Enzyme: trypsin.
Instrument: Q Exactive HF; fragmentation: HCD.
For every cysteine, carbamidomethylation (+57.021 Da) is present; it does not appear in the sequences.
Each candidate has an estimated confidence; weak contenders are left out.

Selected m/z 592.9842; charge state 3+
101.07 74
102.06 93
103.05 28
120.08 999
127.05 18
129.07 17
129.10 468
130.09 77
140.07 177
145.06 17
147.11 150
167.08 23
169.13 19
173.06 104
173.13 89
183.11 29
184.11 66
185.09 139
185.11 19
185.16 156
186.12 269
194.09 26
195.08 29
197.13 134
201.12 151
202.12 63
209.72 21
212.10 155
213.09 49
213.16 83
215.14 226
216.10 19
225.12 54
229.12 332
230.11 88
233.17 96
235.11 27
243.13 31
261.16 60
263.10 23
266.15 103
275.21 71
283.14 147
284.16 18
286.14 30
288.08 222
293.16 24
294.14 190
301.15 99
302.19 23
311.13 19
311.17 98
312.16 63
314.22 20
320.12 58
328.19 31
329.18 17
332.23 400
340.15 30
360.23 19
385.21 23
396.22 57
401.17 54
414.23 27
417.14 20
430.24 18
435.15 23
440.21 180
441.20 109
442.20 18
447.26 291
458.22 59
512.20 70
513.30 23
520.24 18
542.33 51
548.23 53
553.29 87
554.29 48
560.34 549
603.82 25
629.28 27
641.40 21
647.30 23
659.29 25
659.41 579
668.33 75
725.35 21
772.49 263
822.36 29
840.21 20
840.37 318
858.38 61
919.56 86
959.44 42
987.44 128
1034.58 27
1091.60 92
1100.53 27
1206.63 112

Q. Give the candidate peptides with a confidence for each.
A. QTVEIDGDFLVLDGKK (99%)

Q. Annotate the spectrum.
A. 147.11 -> y1, 275.21 -> y2, 332.23 -> y3, 447.26 -> y4, 560.34 -> y5, 659.41 -> y6, 772.49 -> y7, 919.56 -> y8, 1034.58 -> y9, 1091.60 -> y10, 1206.63 -> y11, 603.82 -> y11++, 230.11 -> b2, 329.18 -> b3, 458.22 -> b4, 858.38 -> b8, 129.10 -> y1-H2O, 130.09 -> y1-NH3, 314.22 -> y3-H2O, 542.33 -> y5-H2O, 641.40 -> y6-H2O, 212.10 -> b2-H2O, 213.09 -> b2-NH3, 311.17 -> b3-H2O, 312.16 -> b3-NH3, 440.21 -> b4-H2O, 553.29 -> b5-H2O, 554.29 -> b5-NH3, 668.33 -> b6-H2O, 725.35 -> b7-H2O, 840.37 -> b8-H2O, 987.44 -> b9-H2O, 1100.53 -> b10-H2O, 101.07 -> a1, 202.12 -> a2, 145.06 -> internal DG-CO, 173.06 -> internal DG, 173.13 -> internal TV-CO, 183.11 -> internal TV-H2O, 185.16 -> internal LV-CO, 186.12 -> internal GK, 201.12 -> internal TV, 213.16 -> internal LV, 215.14 -> internal EI-CO, 225.12 -> internal EI-H2O, 229.12 -> internal VE, 233.17 -> internal FL-CO, 235.11 -> internal DF-CO, 243.13 -> internal EI, 261.16 -> internal FL, 263.10 -> internal DF, 286.14 -> internal IDG, 288.08 -> internal DGD, 301.15 -> internal DGK, 320.12 -> internal GDF, 328.19 -> internal VLD, 360.23 -> internal FLV, 385.21 -> internal VLDG, 401.17 -> internal IDGD, 414.23 -> internal LDGK, 435.15 -> internal DGDF, 102.06 -> imm(E), 120.08 -> imm(F)

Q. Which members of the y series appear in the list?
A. y1, y2, y3, y4, y5, y6, y7, y8, y9, y10 and y11.

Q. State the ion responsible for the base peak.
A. m/z 120.08, ion imm(F), the immonium ion of phenylalanine.